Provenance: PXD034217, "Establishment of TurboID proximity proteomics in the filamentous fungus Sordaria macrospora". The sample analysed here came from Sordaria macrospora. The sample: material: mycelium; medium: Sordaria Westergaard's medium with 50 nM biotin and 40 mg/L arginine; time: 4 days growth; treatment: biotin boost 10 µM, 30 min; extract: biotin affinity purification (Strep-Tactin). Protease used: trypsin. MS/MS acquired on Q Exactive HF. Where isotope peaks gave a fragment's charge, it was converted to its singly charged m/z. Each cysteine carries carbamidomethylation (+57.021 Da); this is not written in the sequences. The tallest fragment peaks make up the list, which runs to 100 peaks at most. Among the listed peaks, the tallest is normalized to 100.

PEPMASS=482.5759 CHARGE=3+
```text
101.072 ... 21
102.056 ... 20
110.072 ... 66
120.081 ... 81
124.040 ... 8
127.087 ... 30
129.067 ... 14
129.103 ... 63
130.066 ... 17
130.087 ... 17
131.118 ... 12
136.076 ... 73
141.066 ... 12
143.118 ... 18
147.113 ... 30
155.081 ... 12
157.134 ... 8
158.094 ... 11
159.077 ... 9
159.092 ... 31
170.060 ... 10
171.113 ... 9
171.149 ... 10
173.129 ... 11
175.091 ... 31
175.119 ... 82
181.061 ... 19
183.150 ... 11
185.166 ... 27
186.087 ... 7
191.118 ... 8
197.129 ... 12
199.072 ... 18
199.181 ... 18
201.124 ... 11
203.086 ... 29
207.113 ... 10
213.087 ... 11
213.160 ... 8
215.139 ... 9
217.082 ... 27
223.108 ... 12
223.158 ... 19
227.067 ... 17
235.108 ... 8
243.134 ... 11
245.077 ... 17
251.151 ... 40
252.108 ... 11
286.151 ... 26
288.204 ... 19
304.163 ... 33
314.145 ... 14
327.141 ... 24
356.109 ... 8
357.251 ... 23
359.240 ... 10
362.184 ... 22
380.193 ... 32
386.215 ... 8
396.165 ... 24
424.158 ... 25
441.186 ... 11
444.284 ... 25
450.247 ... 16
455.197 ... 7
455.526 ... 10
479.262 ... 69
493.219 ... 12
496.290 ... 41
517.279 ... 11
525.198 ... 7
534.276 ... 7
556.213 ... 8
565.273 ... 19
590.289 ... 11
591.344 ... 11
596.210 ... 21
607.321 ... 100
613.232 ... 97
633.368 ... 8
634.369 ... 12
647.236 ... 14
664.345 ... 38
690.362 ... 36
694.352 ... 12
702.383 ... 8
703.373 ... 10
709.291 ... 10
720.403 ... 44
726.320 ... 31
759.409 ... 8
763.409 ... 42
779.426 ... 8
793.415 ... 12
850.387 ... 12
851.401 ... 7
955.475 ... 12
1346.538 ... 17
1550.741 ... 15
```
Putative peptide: HIEVQLLGDNHGN (confident)
Monoisotopic mass: 1444.7059 Da
Error: -0.0 ppm
Backbone bonds with an ion: 9 of 12
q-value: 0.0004
From protein: Pyruvate carboxylase (SMACR_05967, A0A8S8ZUM7)
Protein positions: 231-243
Termini: one end was not made by the enzyme
Peak labels:
m/z 607.321: b5
m/z 613.232: y6
m/z 479.262: b4
m/z 110.072: immonium H
m/z 720.403: b6
m/z 251.151: b2
m/z 304.163: b5++
m/z 380.193: b3
m/z 726.320: y7
m/z 424.158: y4-NH3
m/z 327.141: y3
m/z 362.184: b3-H2O
m/z 101.072: immonium Q
m/z 596.210: y6-NH3
m/z 102.056: immonium E
m/z 223.158: a2
m/z 441.186: y4
m/z 590.289: b5-NH3
m/z 703.373: b6-NH3
m/z 709.291: y7-NH3
m/z 702.383: b6-H2O
m/z 556.213: y5